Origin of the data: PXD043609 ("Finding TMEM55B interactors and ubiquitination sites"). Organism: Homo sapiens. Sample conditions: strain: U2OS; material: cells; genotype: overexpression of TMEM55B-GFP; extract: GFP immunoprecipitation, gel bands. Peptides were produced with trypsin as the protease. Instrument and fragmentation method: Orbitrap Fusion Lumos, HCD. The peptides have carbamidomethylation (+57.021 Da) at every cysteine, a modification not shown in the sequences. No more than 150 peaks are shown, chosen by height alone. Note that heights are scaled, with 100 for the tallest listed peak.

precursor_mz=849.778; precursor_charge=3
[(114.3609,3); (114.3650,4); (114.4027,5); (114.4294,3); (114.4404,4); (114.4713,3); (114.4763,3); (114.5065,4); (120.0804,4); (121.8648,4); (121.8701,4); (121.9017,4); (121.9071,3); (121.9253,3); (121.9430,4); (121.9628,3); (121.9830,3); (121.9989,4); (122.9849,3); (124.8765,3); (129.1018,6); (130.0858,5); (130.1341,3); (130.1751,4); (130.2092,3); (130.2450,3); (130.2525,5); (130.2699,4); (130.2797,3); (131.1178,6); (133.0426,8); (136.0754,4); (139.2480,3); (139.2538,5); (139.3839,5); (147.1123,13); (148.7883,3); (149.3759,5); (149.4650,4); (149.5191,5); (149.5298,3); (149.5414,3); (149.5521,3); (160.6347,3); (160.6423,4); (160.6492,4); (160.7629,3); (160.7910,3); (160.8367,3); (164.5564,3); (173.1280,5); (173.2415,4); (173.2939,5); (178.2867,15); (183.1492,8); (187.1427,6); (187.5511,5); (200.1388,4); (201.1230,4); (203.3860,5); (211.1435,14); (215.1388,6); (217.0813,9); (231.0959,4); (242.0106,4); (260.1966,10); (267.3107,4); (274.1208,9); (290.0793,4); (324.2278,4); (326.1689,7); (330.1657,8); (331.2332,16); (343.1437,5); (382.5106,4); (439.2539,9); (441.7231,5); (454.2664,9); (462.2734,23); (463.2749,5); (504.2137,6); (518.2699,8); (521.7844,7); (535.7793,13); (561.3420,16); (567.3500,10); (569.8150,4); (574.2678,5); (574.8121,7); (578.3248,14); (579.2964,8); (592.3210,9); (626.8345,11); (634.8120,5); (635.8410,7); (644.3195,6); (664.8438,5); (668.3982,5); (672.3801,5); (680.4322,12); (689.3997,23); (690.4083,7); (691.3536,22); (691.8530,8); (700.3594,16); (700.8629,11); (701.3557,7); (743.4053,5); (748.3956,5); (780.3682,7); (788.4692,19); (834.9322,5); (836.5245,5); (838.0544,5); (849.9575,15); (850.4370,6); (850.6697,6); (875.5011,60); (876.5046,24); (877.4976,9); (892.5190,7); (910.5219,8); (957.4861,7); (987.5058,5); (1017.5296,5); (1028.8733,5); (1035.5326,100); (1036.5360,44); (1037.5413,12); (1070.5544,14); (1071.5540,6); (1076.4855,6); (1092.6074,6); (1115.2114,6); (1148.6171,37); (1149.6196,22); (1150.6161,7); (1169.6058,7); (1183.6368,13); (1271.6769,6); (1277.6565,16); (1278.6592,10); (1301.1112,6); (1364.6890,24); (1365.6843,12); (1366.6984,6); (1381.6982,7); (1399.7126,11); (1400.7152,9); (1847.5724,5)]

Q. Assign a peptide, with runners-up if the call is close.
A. LPLDKITECLSELCSVQVMALK, very strong

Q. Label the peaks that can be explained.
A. y1 147.1123, y2 260.1966, y3 331.2332, y4 462.2734, y5 561.3420, y6 689.3997, y7 788.4692, y8 875.5011, y9 1035.5326, y9^2+ 518.2699, y10 1148.6171, y10^2+ 574.8121, y11 1277.6565, y12 1364.6890, b2 211.1435, b3 324.2278, b4 439.2539, b5 567.3500, b6 680.4322, b8 910.5219, b9 1070.5544, b9^2+ 535.7793, b10 1183.6368, b10^2+ 592.3210, b11^2+ 635.8410, b12 1399.7126, b12^2+ 700.3594, y1-H2O 129.1018, y1-NH3 130.0858, y6-NH3 672.3801, y9-H2O 1017.5296, b8-H2O 892.5190, b11-H2O^2+ 626.8345, b12-H2O 1381.6982, b12-H2O^2+ 691.3536, a2 183.1492, internal LS-CO 173.1280, internal IT-CO 187.1427, internal LS 201.1230, internal IT 215.1388, internal SE 217.0813, internal TE 231.0959, internal CL 274.1208, internal EC 290.0793, internal PLD 326.1689, internal LSE 330.1657, internal PLDK 454.2664, internal ITEC 504.2137, internal PLDKIT 668.3982, immonium C(cam) 133.0426, y4 isotope 463.2749, y6 isotope 690.4083, b12-H2O^2+ isotope 691.8530, b12^2+ isotope 700.8629, y8 isotope 876.5046, y9 isotope 1036.5360, y9 2nd isotope 1037.5413, b9 isotope 1071.5540, y10 isotope 1149.6196, y10 2nd isotope 1150.6161, y11 isotope 1278.6592, y12 isotope 1365.6843, y12 2nd isotope 1366.6984, b12 isotope 1400.7152

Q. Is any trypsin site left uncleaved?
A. Yes, 1; the enzyme did not cut after K5.

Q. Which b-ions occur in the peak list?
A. b2, b3, b4, b5, b6, b8, b9, b10, b11 and b12.

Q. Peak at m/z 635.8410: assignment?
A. m/z 635.8410 corresponds to b11^2+, i.e. the first 11 residues (LPLDKITECLS), charge 2+.